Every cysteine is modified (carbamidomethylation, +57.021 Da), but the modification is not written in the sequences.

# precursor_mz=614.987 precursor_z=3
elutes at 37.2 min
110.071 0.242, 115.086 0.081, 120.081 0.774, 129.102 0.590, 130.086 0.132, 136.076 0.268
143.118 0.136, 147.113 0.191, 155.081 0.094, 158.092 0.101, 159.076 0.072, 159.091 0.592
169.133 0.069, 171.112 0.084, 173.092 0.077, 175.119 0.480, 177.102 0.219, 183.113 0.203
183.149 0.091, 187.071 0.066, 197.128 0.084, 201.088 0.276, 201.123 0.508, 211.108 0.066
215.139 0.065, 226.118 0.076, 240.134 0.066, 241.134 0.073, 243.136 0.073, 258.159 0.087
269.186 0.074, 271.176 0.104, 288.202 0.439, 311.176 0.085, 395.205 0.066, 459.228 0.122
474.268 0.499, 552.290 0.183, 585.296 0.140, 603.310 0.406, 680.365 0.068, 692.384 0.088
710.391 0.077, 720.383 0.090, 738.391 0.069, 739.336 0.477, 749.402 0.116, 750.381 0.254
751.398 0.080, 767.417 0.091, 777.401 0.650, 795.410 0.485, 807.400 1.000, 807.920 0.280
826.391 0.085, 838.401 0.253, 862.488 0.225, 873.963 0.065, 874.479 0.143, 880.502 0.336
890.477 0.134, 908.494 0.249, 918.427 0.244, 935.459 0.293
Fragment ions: 807.40 (y7); 120.08 (F immonium); 777.40 (b9-H2O); 201.12 (a2); 474.27 (y4); 795.41 (b9); 175.12 (y1); 288.20 (y2); 603.31 (y5); 880.50 (a10); 935.46 (y8); 807.92 (y16^2+); 750.38 (y6); 908.49 (b10); 918.43 (y8-NH3); 552.29 (b6-H2O); 585.30 (y5-H2O); 143.12 (int GL-CO); 890.48 (b10-H2O); 459.23 (y8-H2O^2+); 271.18 (y2-NH3); 158.09 (y1-NH3); 155.08 (int GP); 767.42 (a9); 720.38 (b8-H2O); 171.11 (int GL); 710.39 (a8); 226.12 (int GPA); 243.14 (int EL); 159.08 (int EG-CO); 738.39 (b8); 187.07 (int EG); 211.11 (b2-H2O); 215.14 (int EL-CO)
Proposed peptides: {"EVGARGPAGLQGFEGELR": 0.99}
Modified residues: none
Share of listed intensity explained: 63%
Bond coverage: 10 of 17
Observed mass: 1841.939 Da
Residues the ladder does not order: E1-V2, G3-A8, G15-E16

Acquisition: Experimental condition: run type: standard. Fragmentation was carried out by HCD. Material: synthetic peptides.